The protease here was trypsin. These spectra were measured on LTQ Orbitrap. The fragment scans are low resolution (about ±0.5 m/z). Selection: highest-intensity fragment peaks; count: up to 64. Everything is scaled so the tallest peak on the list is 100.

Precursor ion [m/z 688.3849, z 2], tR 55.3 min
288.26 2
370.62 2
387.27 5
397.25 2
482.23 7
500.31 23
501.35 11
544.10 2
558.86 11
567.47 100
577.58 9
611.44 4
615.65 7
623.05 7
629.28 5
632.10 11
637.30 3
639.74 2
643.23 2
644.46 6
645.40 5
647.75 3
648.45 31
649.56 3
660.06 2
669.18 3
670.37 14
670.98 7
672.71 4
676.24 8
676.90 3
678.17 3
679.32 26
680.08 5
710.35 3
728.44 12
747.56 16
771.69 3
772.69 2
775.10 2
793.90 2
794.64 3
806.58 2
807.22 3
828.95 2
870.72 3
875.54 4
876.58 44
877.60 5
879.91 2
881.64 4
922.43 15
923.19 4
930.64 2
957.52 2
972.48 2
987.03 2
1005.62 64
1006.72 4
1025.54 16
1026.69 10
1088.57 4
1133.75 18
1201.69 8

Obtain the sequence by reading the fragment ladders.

The uncharged mass of the precursor at m/z 688.3849 (2+) is 1374.755 Da.

y series from the C-terminal end, starting value H2O + H+ (19.018):
y2 288.26: +269.24 = perhaps L/I + R (order unknown)
y3 387.27: +99.01 = V
y4 501.35: +114.08 = N
y5 648.45: +147.10 = F
y6 747.56: +99.11 = V
y7 876.58: +129.02 = E
y8 1005.62: +129.04 = E
y9 1133.75: +128.13 = K/Q
Spacing between the final y ion and MH+: 242.01 = perhaps E + L/I, or K/Q + N (order unknown)

b series, N-terminal residue first, counted from a proton (1.007):
b(n) 500.31: +499.30 = an unassigned stretch
b(n) 629.28: +128.97 = E
b(n) 728.44: +99.16 = V
b(n) 875.54: +147.10 = F
b(n) 1088.57: +213.03 = perhaps G + R, or N + V (order unknown)
b(n) 1201.69: +113.12 = L/I
The last b ion falls 156.06 short of MH+ minus water, which corresponds to R

What the steps support is <gap 242.01>(K/Q)EEVFNVLR; they leave the rest open. Each L may be isoleucine.

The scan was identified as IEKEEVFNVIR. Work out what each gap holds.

The gap of 242.01 is IE, calculated 242.127.
Whole peptide: calculated 1374.751 Da, measured 1374.755.

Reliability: 99%
Assignments:
  567.47 y9++
  1005.62 y8+
  876.58 y7+
  648.45 y5+
  679.32 precursor-H2O++
  500.31 b4+
  1133.75 y9+
  747.56 y6+
  728.44 b6+
  632.10 y10++
  501.35 y4+
  1201.69 b10+
  482.23 b4-H2O+
  877.60 y7+ M+1
  387.27 y3+
  629.28 b5+
  875.54 b7+
  611.44 b5-H2O+
  1006.72 y8+ M+1
  1088.57 b9+
  710.35 b6-H2O+
  649.56 y5+ M+1
  288.26 y2+
  972.48 b8-NH3+